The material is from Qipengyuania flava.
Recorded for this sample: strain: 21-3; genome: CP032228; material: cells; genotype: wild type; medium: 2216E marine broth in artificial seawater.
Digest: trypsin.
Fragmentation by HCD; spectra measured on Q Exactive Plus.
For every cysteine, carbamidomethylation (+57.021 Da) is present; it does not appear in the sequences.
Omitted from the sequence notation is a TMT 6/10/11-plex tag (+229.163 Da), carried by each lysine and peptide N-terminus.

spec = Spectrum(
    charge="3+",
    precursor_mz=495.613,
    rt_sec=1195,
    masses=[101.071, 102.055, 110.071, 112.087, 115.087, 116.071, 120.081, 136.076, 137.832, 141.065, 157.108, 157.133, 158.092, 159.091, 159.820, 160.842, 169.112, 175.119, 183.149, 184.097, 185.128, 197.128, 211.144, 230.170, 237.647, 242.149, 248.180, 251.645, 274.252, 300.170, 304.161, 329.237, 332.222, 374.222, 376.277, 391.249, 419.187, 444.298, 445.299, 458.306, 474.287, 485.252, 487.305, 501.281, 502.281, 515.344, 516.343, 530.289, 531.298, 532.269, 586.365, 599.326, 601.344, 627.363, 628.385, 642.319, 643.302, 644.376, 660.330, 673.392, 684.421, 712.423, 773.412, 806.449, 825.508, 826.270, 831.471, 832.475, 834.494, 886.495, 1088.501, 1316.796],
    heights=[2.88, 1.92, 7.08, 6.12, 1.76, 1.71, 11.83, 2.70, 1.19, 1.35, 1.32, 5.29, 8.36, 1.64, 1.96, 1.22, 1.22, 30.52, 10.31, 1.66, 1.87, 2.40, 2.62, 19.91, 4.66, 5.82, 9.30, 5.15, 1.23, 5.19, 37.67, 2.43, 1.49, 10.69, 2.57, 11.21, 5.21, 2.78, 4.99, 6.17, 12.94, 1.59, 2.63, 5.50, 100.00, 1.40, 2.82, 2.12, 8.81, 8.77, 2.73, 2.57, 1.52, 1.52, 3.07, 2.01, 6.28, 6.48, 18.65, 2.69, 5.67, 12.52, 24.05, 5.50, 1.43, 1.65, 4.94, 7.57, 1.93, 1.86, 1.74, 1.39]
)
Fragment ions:
- y1, 175.12
- y2, 304.16
- y3, 419.19
- y4, 532.27
- y5, 660.33
- y6, 773.41
- y7, 886.50
- b2, 374.22
- b3, 502.28
- b4, 599.33
- b5, 712.42
- b6, 825.51
- y1-H2O, 157.11
- y1-NH3, 158.09
- y5-H2O, 642.32
- y5-NH3, 643.30
- b3-NH3, 485.25
- a3, 474.29
- a5, 684.42
- PL-CO internal, 183.15
- PL internal, 211.14
- LQ internal, 242.15
- Imm-Q, 101.07
- Imm-E, 102.06
- Imm-R-NH3, 112.09
- intact tag, 230.17
Leading candidate: SGQPLLQLDER (high)
Chemical formula: C61[13C]4H110N17[15N]O21 | Stretches of unproven order: S1-G2